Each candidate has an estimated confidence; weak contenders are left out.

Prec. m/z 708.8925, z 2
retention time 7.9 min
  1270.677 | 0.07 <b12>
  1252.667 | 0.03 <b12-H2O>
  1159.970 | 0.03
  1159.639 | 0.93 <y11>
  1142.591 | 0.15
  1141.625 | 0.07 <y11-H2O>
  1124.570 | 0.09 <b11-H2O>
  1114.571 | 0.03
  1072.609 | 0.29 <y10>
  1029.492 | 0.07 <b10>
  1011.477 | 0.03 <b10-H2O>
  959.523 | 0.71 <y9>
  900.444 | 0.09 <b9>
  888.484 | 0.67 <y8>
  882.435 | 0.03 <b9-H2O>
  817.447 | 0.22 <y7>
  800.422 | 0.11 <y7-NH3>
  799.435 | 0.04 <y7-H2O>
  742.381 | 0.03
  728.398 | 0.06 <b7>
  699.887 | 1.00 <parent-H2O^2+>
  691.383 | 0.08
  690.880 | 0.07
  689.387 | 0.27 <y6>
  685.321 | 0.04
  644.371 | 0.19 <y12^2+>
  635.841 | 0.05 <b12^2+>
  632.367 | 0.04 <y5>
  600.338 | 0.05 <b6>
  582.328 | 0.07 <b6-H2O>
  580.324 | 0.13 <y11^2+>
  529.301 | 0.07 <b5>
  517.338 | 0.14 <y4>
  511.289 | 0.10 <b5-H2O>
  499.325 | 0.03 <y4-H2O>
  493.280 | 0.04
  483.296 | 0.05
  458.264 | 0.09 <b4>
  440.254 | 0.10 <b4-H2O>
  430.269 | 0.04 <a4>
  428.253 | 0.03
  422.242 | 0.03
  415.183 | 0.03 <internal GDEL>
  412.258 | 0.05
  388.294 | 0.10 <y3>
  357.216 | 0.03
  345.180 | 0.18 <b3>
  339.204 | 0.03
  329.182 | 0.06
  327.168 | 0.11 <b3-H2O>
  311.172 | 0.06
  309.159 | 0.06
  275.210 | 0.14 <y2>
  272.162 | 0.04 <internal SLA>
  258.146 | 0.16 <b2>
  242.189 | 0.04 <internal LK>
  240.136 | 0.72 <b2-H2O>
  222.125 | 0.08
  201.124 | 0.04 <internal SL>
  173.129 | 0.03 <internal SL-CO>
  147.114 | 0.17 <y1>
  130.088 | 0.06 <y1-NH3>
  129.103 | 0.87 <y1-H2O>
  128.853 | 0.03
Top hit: EKSLAAQGDELKK
ID confidence: very high, 99%
PTMs: none; Molecular formula: C60H105N17O22; Monoisotopic mass: 1415.7620 Da; Error: +6.0 ppm; Backbone bonds with an ion: 12 of 12; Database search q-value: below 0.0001; From protein: Molecular chaperone Skp (C3Y92_03375, A0A4P6HIT8); Protein positions: 56-68; Neutral mass: 1415.770 Da; Residues whose order the peaks leave open: none

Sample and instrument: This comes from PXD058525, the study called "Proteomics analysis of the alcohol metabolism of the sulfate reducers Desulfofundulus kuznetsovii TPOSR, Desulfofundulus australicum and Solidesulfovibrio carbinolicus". The sample: material: cells; genotype: wild type; treatment: electron donor: ethanol; dose: 20 mM; medium: sulfate basal medium with cobalt and vitamin B12; time: mid-exponential phase. Enzymatic digestion was performed using trypsin. Instrument: Orbitrap Exploris 480; fragmentation: HCD.